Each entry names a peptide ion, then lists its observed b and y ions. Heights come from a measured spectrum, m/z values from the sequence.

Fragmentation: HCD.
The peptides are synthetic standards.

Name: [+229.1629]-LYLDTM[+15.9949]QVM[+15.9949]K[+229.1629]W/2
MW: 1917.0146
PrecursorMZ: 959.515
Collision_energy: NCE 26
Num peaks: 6
343.254 67 b1
506.318 33 b2
619.402 33 b3
734.429 100 b4
857.470 67 b10++
1184.600 67 y7

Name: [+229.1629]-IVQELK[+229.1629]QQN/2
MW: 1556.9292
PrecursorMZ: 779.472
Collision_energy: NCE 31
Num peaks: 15
343.254 62 b1
442.323 43 b2
570.381 18 b3
585.387 32 b6++
649.416 50 b7++
699.424 55 b4
713.445 100 b8++
746.436 25 y4
812.508 25 b5
859.520 30 y5
988.562 25 y6
1116.621 50 y7
1169.766 12 b6
1215.689 77 y8
1297.824 5 b7

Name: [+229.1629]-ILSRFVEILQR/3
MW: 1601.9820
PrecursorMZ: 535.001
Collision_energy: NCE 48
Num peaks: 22
175.119 100 y1
303.178 15 y2
343.254 54 b1
350.239 28 b4++
416.262 21 y3
423.774 9 b5++
456.338 41 b2
473.308 14 b6++
529.346 35 y4
530.817 2 y8++
537.829 94 b7++
543.370 19 b3
574.333 3 y9++
594.371 11 b8++
630.875 4 y10++
650.913 3 b9++
658.388 30 y5
714.942 3 b10++
757.457 17 y6
904.525 14 y7
945.608 1 b6
1074.651 5 b7

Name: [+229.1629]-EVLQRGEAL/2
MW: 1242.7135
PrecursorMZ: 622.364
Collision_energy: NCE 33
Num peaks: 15
132.102 11 y1
203.139 29 y2
359.213 48 b1
389.203 2 y4
428.266 57 b5++
456.777 8 b6++
458.281 26 b2
521.298 100 b7++
545.304 6 y5
556.817 52 b8++
571.365 38 b3
673.363 10 y6
699.424 29 b4
786.447 16 y7
885.515 28 y8

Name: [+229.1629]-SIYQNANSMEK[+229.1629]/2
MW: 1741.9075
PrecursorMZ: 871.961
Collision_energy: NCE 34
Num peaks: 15
317.202 86 b1
376.276 100 y1
430.286 100 b2
505.318 43 y2
593.350 57 b3
636.359 14 y3
721.408 43 b4
723.391 43 y4
835.451 43 b5
837.434 43 y5
906.488 29 b6
908.471 29 y6
1020.531 14 b7
1022.514 29 y7
1313.636 29 y9

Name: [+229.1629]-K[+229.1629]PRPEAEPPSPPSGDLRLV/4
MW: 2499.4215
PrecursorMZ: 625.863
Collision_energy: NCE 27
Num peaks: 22
231.170 1 y2
422.924 3 b7+++
428.748 6 y8++
455.275 18 b8+++
477.274 100 y9++
487.626 2 b9+++
500.355 6 y4
516.636 21 b10+++
548.987 8 b11+++
581.338 1 b12+++
610.349 1 b13+++
617.843 3 y12++
633.882 14 b7++
672.404 2 y6
682.409 5 b8++
730.935 1 b9++
759.436 8 y7
774.451 85 b10++
822.977 7 b11++
856.489 24 y8
953.541 6 y9
1040.573 2 y10